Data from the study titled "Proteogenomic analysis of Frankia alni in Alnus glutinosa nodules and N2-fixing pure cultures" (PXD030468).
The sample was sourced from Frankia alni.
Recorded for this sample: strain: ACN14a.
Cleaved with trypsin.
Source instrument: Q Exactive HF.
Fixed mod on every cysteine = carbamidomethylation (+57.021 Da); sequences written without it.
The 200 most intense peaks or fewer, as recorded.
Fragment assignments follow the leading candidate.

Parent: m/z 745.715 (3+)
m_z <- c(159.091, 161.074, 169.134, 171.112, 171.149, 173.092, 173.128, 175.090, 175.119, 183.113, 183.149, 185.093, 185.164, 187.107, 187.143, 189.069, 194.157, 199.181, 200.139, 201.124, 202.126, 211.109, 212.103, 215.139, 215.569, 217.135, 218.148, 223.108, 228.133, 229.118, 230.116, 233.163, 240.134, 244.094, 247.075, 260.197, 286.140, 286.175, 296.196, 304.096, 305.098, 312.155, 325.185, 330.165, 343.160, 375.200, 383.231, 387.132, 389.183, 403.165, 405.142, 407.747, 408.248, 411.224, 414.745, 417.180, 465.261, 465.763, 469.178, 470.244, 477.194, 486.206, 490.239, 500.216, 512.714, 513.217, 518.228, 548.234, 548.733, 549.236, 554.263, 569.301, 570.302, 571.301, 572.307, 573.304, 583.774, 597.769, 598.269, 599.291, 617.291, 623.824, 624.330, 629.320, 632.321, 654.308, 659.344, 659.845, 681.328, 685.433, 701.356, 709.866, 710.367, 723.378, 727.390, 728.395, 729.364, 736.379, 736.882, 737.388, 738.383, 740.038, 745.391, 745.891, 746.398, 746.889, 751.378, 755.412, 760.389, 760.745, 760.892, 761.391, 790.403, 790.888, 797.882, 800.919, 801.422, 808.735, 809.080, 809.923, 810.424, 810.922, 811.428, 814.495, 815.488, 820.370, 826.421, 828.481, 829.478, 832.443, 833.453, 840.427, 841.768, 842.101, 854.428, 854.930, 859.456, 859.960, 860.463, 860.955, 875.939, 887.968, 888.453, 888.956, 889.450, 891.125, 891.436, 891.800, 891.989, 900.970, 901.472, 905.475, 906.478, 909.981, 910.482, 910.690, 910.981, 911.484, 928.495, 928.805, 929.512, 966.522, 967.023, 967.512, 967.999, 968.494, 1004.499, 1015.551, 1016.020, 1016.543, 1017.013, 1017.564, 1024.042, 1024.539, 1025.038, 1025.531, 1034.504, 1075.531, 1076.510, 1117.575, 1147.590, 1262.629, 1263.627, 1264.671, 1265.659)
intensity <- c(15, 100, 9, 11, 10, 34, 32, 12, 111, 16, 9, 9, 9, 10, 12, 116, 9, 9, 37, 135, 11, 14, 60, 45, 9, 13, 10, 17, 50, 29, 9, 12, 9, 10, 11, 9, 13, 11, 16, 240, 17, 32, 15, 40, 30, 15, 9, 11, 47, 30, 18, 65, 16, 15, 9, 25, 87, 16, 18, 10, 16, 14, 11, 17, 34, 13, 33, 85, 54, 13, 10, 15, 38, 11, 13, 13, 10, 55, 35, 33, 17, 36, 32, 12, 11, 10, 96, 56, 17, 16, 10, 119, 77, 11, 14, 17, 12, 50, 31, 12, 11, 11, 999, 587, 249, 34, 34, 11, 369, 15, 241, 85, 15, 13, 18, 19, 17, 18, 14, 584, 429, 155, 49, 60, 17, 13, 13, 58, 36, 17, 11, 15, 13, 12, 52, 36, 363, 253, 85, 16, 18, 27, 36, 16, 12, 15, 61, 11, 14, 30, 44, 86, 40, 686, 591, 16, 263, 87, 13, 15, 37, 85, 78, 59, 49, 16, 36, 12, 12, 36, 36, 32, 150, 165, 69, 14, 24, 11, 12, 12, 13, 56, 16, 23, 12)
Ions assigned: 175.12: y1 +R | 814.50: y7 | 407.75: y7^2+ | 929.51: y8 +D | 465.26: y8^2+ | 623.82: y11^2+ +TTD | 659.34: y12^2+ +A | 709.87: y13^2+ +T | 760.39: y14^2+ +T | 809.92: y15^2+ +V | 859.46: y16^2+ +V | 909.98: y17^2+ +T | 966.52: y18^2+ +I | 1024.04: y19^2+ +D | 189.07: b2 +GM | 304.10: b3 +D | 417.18: b4 +I | 518.23: b5 +T | 617.29: b6 +V | 701.36: y13-17^2+ | 751.38: y14-18^2+ | 800.92: y15-18^2+ | 900.97: y17-18^2+ | 901.47: y17-17^2+ | 500.22: b5-18 | 599.29: b6-18 | 161.07: a2 | 389.18: a4 | 740.04: parent-17^3+ | 173.09: internal TA | 173.13: internal TV-28 | 183.11: internal TV-18 | 187.14: internal IT-28 | 201.12: internal TV | 215.14: internal IT | 229.12: internal DI | 247.08: internal MD | 312.16: internal DIT-18 | 330.17: internal DIT | 202.13: internal TV 13C | 305.10: b3 13C | 408.25: y7^2+ 13C | 465.76: y8^2+ 13C | 624.33: y11^2+ 13C | 659.85: y12^2+ 13C | 710.37: y13^2+ 13C | 760.89: y14^2+ 13C | 761.39: y14^2+ 13C2 | 801.42: y15-18^2+ 13C | 810.42: y15^2+ 13C | 810.92: y15^2+ 13C2 | 811.43: y15^2+ 13C3 | 859.96: y16^2+ 13C | 860.46: y16^2+ 13C2 | 910.48: y17^2+ 13C | 910.98: y17^2+ 13C2 | 911.48: y17^2+ 13C3 | 967.02: y18^2+ 13C | 1024.54: y19^2+ 13C | 1025.04: y19^2+ 13C2 | 1025.53: y19^2+ 13C3
Likeliest peptide: GMDITVVTTATTDDEGRALLR
ID confidence: near certain, 99%
PTMs: none
Chemical formula: C92H159N27O35S
Explained intensity: 61%
Backbone bonds with an ion: 12 of 20
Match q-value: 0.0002
Protein match: Large ribosomal subunit protein uL5 (rplE, Q0RRQ9)
Residues: 165-185
Organism: Frankia alni
Order not shown by the fragments: G1-M2, T11-D13, E15-L20